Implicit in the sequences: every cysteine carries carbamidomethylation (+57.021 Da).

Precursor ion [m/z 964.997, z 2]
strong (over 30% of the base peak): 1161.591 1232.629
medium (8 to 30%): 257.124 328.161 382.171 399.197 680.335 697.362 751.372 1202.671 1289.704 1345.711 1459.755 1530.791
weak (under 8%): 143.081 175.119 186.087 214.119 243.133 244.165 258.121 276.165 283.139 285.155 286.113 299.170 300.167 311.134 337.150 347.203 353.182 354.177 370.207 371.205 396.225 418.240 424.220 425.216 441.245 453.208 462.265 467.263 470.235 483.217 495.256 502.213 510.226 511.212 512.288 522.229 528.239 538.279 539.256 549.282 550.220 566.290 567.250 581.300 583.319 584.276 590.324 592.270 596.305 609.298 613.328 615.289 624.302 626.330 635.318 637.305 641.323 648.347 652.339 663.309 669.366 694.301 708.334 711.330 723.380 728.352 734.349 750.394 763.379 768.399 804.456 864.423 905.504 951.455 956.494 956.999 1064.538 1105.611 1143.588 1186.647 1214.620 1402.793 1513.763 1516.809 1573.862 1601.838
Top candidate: ANAAAANLAPLSTDVMAATR [almost certain]
Theoretical neutral mass: 1927.9786 Da; Intensity explained: 65%; Cleavages seen: 18 of 19; Precursor neutral mass: 1927.979 Da; Order not shown by the fragments: A1-N2
Fragment matches: 143.081 internal-AA, 175.119 y_1, 186.087 b_2, 214.119 internal-AAA, 257.124 b_3, 276.165 y_2, 285.155 internal-AAAA, 299.170 internal-ANL, 300.167 a_4, 311.134 b_4-NH3, 328.161 b_4, 347.203 y_3, 370.207 internal-AANL, 371.205 a_5, 382.171 b_5-NH3, 396.225 internal-NLAP, 399.197 b_5, 418.240 y_4, 453.208 b_6-NH3, 470.235 b_6, 549.282 y_5, 567.250 b_7-NH3, 581.300 y_11++, 584.276 b_7, 648.347 y_6, 669.366 a_8, 680.335 b_8-NH3, 697.362 b_8, 750.394 b_9-H2O, 751.372 b_9-NH3, 763.379 y_7, 768.399 b_9, 864.423 y_8, 951.455 y_9, 1064.538 y_10, 1143.588 y_11-H2O, 1161.591 y_11, 1214.620 y_12-H2O, 1232.629 y_12, 1345.711 y_13, 1459.755 y_14, 1513.763 y_15-NH3, 1530.791 y_15, 1601.838 y_16
Probable second peptide in the scan: IENGNISPSLTTLQSLSR, 2+, precursor 965.51. Ions: 243.133 b_2, 462.265 y_4, 528.239 b_5, 590.324 y_5, 641.323 b_6, 728.352 b_7, 804.456 y_7, 905.504 y_8, 1202.671 y_11, 1289.704 y_12, 1402.793 y_13

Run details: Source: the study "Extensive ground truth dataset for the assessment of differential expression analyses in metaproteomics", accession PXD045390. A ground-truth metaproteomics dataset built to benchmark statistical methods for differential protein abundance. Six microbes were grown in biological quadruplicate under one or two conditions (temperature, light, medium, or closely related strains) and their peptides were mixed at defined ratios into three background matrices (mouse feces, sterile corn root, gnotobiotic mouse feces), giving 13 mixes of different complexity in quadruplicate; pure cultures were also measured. Enzyme used for proteolysis: trypsin. Note that the data were acquired on Orbitrap Exploris 480 with HCD fragmentation.